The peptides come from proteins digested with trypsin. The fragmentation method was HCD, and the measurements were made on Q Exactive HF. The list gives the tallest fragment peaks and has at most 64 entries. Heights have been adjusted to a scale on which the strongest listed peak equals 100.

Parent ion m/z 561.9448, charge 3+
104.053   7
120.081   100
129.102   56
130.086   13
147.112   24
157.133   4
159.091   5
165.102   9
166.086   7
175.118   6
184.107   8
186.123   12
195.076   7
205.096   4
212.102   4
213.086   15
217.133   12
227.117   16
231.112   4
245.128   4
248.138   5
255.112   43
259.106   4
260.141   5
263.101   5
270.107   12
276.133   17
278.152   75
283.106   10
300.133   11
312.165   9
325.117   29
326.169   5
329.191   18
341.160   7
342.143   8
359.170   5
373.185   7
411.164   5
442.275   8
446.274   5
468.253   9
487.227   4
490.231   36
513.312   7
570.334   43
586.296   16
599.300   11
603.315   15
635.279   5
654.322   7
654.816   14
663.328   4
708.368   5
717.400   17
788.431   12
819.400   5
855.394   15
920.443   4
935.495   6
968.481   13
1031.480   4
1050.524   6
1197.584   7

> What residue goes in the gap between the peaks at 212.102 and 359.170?
The two peaks differ by 147.068; this matches phenylalanine (F), residue mass 147.068.

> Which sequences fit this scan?
NPFQFDFGKLPDMK (high)

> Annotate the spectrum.
120.081 = imm. F, 278.152 = y_2+, 129.102 = y_1-H2O+, 490.231 = y_4+, 147.112 = y_1+, 276.133 = int. FQ, 213.086 = int. PD, 603.315 = y_5+, 654.816 = y_11-NH3++, 130.086 = y_1-NH3+, 186.123 = int. GK, 788.431 = y_7+, 217.133 = int. PF-CO, 599.300 = y_10++, 468.253 = y_8++, 342.143 = b_3-NH3+, 184.107 = a_2+, 104.053 = imm. M, 373.185 = int. PFQ, 654.322 = y_11-H2O++, 1197.584 = y_10+, 195.076 = b_2-NH3+, 341.160 = b_3-H2O+, 935.495 = y_8+, 1050.524 = y_9+, 263.101 = int. FD, 260.141 = y_2-H2O+, 446.274 = int. FGKL, 359.170 = b_3+, 326.169 = int. LPD, 248.138 = int. FQ-CO, 635.279 = int. PFQFD, 205.096 = int. FG, 212.102 = b_2+, 663.328 = y_11++, 245.128 = int. PF, 487.227 = b_4+
Likely also present: KDWGVPGDLFGALPGR (3+), giving 175.118 = y_1+, 329.191 = y_3+, 442.275 = y_4+, 513.312 = y_5+, 570.334 = y_6+, 586.296 = b_5+, 717.400 = y_7+, 855.394 = b_8+, 968.481 = b_9+